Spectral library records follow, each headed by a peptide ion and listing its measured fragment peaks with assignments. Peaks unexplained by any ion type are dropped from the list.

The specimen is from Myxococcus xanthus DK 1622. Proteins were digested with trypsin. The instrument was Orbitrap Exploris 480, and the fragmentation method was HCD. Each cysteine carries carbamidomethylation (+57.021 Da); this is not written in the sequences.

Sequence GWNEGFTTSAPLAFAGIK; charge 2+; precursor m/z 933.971
BEGIN PEAKS
1176.664; 1000 (y12+)
816.504; 811 (y8+)
1380.758; 731 (y14+)
1075.621; 623 (y11+)
974.567; 617 (y10+)
925.466; 385 (precursor-NH3++)
1323.748; 288 (y13+)
535.324; 286 (y5+)
358.155; 276 (b3+)
887.543; 254 (y9+)
388.256; 234 (y4+)
1509.811; 216 (y15+)
END PEAKS
Reliability: 99%

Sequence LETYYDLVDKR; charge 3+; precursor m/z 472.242
BEGIN PEAKS
303.214; 1000 (y2+)
908.483; 923 (y7+)
745.419; 664 (y6+)
586.803; 432 (y9++)
630.398; 336 (y5+)
651.325; 308 (y10++)
536.276; 275 (y8++)
455.249; 268 (y7++ isotope)
454.746; 262 (y7++)
418.242; 249 (y3+)
517.304; 222 (y4+)
END PEAKS
Reliability: 90%